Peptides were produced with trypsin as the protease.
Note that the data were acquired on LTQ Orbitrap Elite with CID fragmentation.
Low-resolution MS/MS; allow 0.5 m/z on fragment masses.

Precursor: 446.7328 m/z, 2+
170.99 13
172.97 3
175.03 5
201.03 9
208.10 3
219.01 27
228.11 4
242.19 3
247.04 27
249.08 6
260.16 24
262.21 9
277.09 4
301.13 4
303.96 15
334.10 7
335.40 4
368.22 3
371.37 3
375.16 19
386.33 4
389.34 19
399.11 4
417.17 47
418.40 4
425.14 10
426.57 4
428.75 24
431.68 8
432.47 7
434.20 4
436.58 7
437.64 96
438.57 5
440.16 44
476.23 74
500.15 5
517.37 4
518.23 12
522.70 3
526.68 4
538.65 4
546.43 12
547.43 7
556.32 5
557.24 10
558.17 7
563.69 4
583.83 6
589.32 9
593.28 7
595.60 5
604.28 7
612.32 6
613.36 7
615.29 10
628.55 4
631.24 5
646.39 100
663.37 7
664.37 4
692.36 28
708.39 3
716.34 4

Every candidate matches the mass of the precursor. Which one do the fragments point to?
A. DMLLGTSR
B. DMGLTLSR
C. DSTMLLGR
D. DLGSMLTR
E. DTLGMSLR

Answer: B (DMGLTLSR). Series b and y, matched ions: 6 for A, 12 for B, 4 for C, 5 for D and 5 for E.

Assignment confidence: 0.99
Assigned peaks: [(175.03, "y1"), (219.01, "a2"), (247.04, "b2"), (262.21, "y2"), (303.96, "b3"), (375.16, "y3"), (389.34, "y7++"), (399.11, "b4-H2O"), (417.17, "b4"), (437.64, "precursor-H2O++"), (476.23, "y4"), (500.15, "b5-H2O"), (518.23, "b5"), (589.32, "y5"), (613.36, "b6-H2O"), (631.24, "b6"), (646.39, "y6")]